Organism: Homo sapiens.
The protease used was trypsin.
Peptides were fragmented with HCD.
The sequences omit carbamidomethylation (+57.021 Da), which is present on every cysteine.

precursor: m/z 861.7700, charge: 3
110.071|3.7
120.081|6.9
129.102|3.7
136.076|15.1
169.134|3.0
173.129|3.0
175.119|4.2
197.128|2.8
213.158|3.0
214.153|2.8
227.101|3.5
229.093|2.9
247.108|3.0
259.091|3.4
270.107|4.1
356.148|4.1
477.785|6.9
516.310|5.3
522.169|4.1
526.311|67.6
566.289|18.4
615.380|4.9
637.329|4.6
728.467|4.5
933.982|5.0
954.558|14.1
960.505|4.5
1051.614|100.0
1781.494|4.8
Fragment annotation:
- 175.119: y(1) +R
- 516.310: y(4) +EVI
- 615.380: y(5) +V
- 728.467: y(6) +L
- 954.558: y(8) +PE
- 477.785: y(8)²⁺
- 1051.614: y(9) +P
- 526.311: y(9)²⁺
- 566.289: b(5)-NH3
- 637.329: b(6)-NH3
- 214.153: a(2)
- 213.158: internal LV
- 227.101: internal PE
- 229.093: internal NN
- 259.091: internal EE
Proposed peptides:
1) QLNNLADSIEEGTM[Oxidation]PPELVEVIR | fairly high, 90%
Modifications: oxidation on M14; Chemical formula: C110H183N29O40S; Error: -0.6 ppm; Protein match: Guanine nucleotide-binding protein G(t) subunit alpha-2 (GNAT2, P19087); Residues: 106-128; Measured neutral mass: 2582.288 Da